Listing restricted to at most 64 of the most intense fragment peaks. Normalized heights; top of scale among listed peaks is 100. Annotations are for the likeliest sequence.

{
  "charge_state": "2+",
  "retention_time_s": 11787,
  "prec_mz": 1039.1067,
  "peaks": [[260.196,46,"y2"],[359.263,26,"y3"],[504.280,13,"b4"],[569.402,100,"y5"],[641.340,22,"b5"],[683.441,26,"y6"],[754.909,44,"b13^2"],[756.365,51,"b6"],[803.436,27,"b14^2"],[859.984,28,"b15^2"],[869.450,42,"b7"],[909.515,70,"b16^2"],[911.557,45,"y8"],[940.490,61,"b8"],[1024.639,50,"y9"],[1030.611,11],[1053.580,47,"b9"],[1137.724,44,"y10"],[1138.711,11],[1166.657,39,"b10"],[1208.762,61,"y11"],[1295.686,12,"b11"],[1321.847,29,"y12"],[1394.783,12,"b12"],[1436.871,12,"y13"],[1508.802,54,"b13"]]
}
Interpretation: LFKDHDLALLEVNPLVIK
Confidence: 99%
PTMs: none | Chemical formula: C98H161N23O26 | Explained intensity: 98% | Bonds covered: 13 of 17 | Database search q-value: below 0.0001 | Species: Pseudomonas putida | Residues the ladder does not order: L1-D4, I17-K18

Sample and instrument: Organism(s): Pseudomonas putida KT2440. The sample: strain: PaW85 (KT2440 isogenic); material: whole cells; genotype: rluA deletion; medium: M9 glucose + casamino acids; time: mid-log phase. Proteolysis was carried out with trypsin. Instrument of acquisition: LTQ Orbitrap XL.